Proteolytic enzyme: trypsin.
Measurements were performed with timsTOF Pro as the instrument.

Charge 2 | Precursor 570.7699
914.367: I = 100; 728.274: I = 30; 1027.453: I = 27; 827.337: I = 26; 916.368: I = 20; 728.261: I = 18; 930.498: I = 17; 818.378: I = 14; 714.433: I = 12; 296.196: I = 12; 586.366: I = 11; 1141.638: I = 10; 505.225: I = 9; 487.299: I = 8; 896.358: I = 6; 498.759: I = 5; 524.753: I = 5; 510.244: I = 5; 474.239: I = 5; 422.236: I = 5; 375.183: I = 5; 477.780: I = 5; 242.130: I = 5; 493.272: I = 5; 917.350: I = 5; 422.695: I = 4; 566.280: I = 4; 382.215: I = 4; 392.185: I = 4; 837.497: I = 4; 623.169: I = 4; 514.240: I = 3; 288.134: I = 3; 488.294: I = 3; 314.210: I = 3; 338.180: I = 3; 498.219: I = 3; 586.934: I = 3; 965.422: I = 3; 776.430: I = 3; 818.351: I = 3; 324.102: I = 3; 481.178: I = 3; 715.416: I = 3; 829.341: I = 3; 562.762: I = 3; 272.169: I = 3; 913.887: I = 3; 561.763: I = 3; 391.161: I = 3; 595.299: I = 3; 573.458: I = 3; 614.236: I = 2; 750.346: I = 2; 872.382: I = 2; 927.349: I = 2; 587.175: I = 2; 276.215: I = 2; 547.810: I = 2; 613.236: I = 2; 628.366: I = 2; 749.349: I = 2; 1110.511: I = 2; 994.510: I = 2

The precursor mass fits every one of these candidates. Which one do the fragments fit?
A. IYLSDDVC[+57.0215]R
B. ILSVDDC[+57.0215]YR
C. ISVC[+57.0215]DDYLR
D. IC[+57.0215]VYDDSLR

B, which is ILSVDDC[+57.0215]YR.

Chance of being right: 99%
Assigned peaks: b3-H2O = 296.20; b3 = 314.21; int(C[+57.0215]Y) = 324.10; y2 = 338.18; y3-NH3 = 481.18; y3 = 498.22; y8-H2O++ = 505.23; parent-H2O++ = 561.76; y4 = 613.24; y5 = 728.26; y6 = 827.34; y7-H2O = 896.36; y7 = 914.37; y8 = 1027.45